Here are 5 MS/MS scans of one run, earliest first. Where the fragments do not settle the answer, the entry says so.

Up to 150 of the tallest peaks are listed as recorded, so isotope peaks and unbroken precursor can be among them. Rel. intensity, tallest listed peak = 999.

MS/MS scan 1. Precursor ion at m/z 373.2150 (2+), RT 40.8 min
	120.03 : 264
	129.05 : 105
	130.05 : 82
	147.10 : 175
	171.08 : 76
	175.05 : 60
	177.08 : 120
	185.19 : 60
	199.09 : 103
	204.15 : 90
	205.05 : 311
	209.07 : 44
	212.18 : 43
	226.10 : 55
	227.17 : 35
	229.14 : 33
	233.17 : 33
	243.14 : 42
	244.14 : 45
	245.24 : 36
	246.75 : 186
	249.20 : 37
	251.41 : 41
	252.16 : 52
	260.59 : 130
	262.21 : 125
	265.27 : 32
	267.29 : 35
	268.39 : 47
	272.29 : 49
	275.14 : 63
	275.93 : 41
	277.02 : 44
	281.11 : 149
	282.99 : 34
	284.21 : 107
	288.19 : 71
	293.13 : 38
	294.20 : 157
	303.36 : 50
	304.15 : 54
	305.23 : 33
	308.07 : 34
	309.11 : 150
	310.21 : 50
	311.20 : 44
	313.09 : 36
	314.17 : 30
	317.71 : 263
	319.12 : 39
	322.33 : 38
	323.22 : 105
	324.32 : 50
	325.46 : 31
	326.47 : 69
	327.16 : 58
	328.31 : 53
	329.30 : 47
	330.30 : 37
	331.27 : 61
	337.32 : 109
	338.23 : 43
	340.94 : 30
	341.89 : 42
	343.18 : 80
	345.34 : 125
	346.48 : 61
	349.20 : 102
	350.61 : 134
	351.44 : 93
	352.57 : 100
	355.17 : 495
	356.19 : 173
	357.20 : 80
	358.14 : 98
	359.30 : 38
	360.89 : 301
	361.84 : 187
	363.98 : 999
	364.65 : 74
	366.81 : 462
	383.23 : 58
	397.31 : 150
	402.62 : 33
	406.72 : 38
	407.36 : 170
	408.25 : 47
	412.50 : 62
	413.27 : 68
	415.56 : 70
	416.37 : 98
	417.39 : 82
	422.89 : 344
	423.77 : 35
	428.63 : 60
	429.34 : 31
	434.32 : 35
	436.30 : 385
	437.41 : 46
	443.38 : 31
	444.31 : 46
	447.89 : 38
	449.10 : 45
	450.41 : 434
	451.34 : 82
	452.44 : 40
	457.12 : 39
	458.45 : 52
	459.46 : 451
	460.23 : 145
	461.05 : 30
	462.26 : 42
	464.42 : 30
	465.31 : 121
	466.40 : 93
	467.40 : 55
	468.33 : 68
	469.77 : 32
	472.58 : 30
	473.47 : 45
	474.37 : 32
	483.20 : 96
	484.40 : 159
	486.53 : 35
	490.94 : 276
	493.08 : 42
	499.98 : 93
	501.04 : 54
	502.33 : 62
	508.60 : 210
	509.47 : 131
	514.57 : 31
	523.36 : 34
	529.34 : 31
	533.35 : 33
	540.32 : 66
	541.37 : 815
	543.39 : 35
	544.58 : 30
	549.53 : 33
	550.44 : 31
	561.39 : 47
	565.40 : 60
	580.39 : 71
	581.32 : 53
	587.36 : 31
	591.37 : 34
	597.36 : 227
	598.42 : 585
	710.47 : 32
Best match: FGGSIVR[Label:13C(6)15N(4)] [firm]
Explained intensity: 24%
Taxon: Staphylococcus aureus
What each peak is: 185.19 y1 +R[Label:13C(6)15N(4)], 284.21 y2 +V, 397.31 y3 +I, 484.40 y4 +S, 541.37 y5 +G, 598.42 y6 +G, 205.05 b2 +FG, 262.21 b3 +G, 349.20 b4 +S, 462.26 b5 +I, 561.39 b6 +V, 523.36 y5-H2O, 580.39 y6-H2O, 244.14 b3-H2O, 177.08 a2, 363.98 p-H2O++

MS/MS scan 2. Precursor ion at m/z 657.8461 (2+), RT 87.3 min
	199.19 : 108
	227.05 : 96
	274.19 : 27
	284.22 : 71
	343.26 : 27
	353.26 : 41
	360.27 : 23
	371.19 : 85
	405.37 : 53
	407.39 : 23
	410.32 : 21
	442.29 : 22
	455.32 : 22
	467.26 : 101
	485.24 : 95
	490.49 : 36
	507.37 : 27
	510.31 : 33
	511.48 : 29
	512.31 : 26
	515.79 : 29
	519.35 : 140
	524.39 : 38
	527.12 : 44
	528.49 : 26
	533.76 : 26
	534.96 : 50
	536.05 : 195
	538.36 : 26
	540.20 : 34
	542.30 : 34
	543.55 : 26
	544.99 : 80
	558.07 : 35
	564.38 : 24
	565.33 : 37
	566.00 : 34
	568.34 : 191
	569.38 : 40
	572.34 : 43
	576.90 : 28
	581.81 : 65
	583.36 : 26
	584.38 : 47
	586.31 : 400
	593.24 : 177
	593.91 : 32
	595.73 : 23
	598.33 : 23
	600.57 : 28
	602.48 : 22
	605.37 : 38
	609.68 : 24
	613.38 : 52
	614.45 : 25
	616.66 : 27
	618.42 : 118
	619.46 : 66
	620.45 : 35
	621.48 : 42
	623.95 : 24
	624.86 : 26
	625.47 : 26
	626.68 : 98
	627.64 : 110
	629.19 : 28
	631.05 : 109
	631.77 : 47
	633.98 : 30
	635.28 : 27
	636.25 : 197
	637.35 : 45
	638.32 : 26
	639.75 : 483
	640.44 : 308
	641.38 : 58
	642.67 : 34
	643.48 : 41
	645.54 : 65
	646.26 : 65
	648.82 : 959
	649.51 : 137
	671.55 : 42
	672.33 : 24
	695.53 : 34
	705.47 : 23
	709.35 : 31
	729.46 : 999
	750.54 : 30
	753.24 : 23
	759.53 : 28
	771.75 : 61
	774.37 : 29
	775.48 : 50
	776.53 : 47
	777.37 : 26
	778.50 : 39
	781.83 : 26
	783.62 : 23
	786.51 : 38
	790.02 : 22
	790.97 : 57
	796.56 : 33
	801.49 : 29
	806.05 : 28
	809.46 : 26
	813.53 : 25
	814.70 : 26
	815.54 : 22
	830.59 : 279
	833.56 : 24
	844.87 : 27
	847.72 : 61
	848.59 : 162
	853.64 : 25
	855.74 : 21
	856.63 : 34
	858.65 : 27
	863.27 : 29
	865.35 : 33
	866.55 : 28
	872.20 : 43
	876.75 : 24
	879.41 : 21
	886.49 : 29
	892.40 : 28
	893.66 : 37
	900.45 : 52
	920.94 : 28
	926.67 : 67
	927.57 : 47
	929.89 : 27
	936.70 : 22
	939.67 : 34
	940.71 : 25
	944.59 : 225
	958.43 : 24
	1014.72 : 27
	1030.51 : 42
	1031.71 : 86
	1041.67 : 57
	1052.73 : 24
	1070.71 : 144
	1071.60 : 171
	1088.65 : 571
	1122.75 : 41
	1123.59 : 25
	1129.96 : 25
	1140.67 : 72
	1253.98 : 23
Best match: [Delta:H(2)C(2)]-SLGSNTPINMVR [fair]
What each peak is: 274.19 y2 +VR, 405.37 y3 +M, 519.35 y4 +N, 729.46 y6 +PI, 830.59 y7 +T, 944.59 y8 +N, 1031.71 y9 +S, 1088.65 y10 +G, 544.99 y10++, 227.05 b2 +[Delta:H(2)C(2)]-SL, 284.22 b3 +G, 371.19 b4 +S, 485.24 b5 +N, 586.31 b6 +T, 796.56 b8 +PI, 1140.67 b11 +NMV, 813.53 y7-NH3, 1071.60 y10-NH3, 536.05 y10-H2O++, 353.26 b4-H2O, 467.26 b5-H2O, 568.34 b6-H2O, 778.50 b8-H2O, 199.19 a2, 343.26 a4, 648.82 p-H2O++

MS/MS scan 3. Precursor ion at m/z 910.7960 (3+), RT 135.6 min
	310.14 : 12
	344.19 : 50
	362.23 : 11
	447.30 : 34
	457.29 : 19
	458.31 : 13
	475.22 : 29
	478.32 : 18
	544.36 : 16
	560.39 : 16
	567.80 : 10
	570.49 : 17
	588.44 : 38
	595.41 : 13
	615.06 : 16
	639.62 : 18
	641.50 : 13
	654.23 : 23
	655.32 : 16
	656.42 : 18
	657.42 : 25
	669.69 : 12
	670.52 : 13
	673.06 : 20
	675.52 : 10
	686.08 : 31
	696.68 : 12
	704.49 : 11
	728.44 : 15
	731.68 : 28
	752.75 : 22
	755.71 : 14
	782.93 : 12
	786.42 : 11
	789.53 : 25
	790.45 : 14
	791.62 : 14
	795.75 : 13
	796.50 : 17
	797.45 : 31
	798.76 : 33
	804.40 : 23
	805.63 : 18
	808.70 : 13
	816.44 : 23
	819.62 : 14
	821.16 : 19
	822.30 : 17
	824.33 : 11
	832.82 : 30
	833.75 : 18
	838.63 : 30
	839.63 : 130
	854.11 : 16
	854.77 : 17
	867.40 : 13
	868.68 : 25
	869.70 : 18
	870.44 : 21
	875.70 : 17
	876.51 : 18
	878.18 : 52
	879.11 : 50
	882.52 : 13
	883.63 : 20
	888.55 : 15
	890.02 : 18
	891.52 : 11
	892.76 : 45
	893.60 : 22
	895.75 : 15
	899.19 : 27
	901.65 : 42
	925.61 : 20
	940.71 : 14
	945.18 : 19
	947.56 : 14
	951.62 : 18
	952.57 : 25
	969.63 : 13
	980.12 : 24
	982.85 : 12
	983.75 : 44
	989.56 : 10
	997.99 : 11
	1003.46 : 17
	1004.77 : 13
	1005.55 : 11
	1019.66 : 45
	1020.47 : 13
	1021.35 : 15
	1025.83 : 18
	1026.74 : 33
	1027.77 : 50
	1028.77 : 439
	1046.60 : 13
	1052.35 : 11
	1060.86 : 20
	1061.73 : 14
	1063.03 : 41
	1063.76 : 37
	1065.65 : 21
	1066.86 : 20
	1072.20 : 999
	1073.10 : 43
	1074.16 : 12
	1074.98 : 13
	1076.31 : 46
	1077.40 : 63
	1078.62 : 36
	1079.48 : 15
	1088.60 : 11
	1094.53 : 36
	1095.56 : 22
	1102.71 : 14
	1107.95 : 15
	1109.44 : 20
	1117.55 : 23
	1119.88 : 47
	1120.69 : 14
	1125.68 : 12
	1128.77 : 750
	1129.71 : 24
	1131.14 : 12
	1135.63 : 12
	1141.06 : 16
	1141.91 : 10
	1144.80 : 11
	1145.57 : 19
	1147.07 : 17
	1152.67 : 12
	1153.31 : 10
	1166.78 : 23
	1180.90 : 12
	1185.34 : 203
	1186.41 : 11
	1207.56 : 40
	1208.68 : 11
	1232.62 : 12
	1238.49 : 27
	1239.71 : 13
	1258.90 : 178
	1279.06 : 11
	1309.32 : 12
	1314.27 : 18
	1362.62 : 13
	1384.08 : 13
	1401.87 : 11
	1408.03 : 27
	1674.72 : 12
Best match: LTFIISPQWFTNHGLTNQNFDAR[Label:13C(6)15N(4)] [good]
Explained intensity: 51%
Taxon: Staphylococcus aureus
What each peak is: 980.12 y16++, 1028.77 y17++ +P, 1072.20 y18++ +S, 1128.77 y19++ +I, 1185.34 y20++ +I, 1258.90 y21++ +F, 839.63 y21+++, 475.22 b4, 588.44 b5 +I, 344.19 b3-H2O, 657.42 b6-H2O, 447.30 a4

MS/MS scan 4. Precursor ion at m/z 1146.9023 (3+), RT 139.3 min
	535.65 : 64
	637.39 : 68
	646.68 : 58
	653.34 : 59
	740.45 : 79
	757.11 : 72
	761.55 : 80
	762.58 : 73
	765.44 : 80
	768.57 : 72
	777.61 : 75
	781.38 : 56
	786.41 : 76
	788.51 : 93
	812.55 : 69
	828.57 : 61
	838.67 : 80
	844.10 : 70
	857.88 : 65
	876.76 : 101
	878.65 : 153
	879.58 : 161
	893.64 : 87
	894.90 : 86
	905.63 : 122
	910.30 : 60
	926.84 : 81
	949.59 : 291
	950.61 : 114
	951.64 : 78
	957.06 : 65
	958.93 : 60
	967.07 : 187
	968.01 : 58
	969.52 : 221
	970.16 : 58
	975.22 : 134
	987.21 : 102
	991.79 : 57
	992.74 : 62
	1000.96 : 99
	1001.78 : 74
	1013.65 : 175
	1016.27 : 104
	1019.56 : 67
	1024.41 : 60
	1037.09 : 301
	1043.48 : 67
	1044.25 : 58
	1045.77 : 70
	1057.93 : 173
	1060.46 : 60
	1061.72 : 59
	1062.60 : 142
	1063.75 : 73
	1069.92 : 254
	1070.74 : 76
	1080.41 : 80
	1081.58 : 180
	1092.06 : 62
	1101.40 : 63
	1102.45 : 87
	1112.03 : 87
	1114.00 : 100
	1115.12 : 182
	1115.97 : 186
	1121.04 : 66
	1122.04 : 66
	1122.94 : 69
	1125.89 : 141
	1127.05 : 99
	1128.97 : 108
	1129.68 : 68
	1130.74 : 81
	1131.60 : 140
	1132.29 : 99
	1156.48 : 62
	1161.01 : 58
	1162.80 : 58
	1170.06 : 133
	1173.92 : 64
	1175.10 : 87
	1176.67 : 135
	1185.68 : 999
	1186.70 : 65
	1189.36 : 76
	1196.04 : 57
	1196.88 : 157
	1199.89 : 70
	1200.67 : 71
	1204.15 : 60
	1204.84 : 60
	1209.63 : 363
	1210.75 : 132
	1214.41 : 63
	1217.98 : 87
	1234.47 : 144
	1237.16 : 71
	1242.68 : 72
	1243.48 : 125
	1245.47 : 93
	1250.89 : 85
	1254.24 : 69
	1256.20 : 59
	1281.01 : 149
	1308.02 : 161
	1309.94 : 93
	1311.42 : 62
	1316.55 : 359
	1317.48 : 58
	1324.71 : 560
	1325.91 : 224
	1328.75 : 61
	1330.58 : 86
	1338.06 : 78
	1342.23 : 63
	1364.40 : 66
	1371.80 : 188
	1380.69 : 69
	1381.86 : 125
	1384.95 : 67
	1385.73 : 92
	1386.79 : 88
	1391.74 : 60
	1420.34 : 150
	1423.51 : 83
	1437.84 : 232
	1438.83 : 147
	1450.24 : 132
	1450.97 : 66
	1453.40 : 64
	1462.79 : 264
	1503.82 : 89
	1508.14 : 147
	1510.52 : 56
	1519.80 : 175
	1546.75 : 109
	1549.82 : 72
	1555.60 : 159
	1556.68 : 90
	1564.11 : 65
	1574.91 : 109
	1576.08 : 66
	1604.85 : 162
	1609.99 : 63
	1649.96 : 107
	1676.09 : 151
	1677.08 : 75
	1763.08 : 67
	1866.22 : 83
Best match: VMVADYQFDPLKN[Deamidated]QITHIDFLAINMSEER [fair]; else VMVADYQFDPLKNQ[Deamidated]ITHIDFLAINMSEER [speculative]
Taxon: Staphylococcus aureus
What each peak is for the leading candidate: 765.44 y6, 878.65 y7 +I, 949.59 y8 +A, 1062.60 y9 +L, 1209.63 y10 +F, 1324.71 y11 +D, 1437.84 y12 +I, 1574.91 y13 +H, 1676.09 y14 +T, 838.67 y14++, 1185.68 y20++, 1243.48 y21++ +D, 1316.55 y22++ +F, 1519.80 y25++ +DYQ, 1555.60 y26++ +A, 1604.85 y27++ +V, 1115.97 b19++, 1189.36 b20++ +F, 1338.06 b23++ +LAI, 1503.82 b26++ +NMS, 950.61 y8 isotope, 1063.75 y9 isotope, 1210.75 y10 isotope, 1325.91 y11 isotope, 1438.83 y12 isotope, 1576.08 y13 isotope, 1677.08 y14 isotope

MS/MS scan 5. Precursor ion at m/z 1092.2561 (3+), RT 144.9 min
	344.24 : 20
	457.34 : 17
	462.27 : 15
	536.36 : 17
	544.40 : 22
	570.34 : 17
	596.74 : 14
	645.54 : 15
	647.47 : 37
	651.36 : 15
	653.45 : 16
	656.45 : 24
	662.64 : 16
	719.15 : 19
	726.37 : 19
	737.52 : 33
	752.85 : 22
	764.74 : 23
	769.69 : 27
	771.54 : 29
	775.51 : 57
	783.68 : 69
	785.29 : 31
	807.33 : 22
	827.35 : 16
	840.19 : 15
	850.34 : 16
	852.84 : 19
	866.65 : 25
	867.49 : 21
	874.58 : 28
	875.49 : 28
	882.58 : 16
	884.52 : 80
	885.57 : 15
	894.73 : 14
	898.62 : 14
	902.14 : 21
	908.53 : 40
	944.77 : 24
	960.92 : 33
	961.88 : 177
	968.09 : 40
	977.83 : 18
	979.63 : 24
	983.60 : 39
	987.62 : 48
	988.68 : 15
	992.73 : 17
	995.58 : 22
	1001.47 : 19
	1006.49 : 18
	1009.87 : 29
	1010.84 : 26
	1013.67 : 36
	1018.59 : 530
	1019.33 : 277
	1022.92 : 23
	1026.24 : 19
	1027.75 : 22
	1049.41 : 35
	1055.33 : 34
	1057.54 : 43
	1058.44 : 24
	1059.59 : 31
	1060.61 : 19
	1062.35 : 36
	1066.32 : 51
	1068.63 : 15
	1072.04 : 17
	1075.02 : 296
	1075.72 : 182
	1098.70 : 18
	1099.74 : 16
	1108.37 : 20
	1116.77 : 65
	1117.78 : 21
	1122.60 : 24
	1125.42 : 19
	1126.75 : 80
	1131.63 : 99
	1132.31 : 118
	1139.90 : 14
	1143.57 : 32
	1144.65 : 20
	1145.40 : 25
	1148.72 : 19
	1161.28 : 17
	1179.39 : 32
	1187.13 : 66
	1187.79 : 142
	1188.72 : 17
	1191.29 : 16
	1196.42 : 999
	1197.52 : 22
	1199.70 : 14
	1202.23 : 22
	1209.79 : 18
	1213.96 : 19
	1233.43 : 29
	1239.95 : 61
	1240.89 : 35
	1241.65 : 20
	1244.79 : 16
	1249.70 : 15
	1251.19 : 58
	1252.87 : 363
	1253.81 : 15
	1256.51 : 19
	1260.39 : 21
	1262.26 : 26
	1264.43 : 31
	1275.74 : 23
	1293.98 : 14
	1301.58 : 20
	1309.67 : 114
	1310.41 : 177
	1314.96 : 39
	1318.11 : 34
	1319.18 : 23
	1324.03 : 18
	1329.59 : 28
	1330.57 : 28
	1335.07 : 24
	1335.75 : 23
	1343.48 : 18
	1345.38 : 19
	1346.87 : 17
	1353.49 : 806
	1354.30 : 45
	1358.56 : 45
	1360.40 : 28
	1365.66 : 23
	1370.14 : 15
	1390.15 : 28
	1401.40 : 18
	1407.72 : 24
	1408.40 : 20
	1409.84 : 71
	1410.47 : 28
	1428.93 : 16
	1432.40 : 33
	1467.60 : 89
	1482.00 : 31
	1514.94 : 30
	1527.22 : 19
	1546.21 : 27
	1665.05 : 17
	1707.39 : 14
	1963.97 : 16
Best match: LDLDISNIELINPATSELK[Label:13C(6)15N(2)]AELVQSFVER[Label:13C(6)15N(4)] [firm]
Explained intensity: 56%
Taxon: Staphylococcus aureus
What each peak is: 647.47 y5, 775.51 y6 +Q, 874.58 y7 +V, 987.62 y8 +L, 1116.77 y9 +E, 1187.79 y10 +A, 961.88 y17++, 1018.59 y18++ +N, 1075.02 y19++ +I, 1131.63 y20++ +L, 1196.42 y21++ +E, 1252.87 y22++ +I, 1309.67 y23++ +N, 1353.49 y24++ +S, 1409.84 y25++ +I, 1467.60 y26++ +D, 771.54 b7, 884.52 b8 +I, 1013.67 b9 +E, 1126.75 b10 +L, 1239.95 b11 +I, 1314.96 b24++, 1358.56 b25++ +S, 866.65 b8-H2O, 995.58 b9-H2O, 1335.75 b12-H2O, 885.57 b8 isotope, 988.68 y8 isotope, 1117.78 y9 isotope, 1188.72 y10 isotope, 1240.89 b11 isotope

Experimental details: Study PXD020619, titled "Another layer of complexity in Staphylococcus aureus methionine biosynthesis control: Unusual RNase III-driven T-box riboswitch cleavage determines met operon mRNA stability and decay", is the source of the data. The material is from Staphylococcus aureus subsp. aureus str. Newman. Peptides were produced with trypsin as the protease. Fragmentation used: CID. MS2 resolution: low (0.5 m/z tolerance).